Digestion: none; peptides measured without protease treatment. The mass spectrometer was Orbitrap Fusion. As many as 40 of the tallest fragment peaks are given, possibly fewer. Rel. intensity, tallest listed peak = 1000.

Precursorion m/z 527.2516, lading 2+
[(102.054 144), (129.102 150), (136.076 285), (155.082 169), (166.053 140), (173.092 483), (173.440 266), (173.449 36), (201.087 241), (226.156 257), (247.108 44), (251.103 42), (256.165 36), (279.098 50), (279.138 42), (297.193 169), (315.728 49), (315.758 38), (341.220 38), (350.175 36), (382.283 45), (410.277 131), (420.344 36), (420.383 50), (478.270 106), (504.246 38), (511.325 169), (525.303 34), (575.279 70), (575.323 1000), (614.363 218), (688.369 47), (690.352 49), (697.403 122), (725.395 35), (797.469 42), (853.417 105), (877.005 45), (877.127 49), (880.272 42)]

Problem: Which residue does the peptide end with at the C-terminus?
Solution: Methionine, written M.

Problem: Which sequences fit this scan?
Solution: AEYDPKALM(ox) [0.99]

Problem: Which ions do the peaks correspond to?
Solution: 575.323 (y5), 173.092 (a2), 136.076 (imm Y), 226.156 (internal-PK), 201.087 (b2), 297.193 (internal-PKA), 511.325 (y5-CH4SO), 102.054 (imm E), 166.053 (y1), 410.277 (internal-PKAL), 478.270 (y4), 853.417 (y7), 279.098 (internal-YD), 690.352 (y6), 251.103 (internal-YD-CO), 279.138 (y2), 504.246 (internal-YDPK), 350.175 (y3)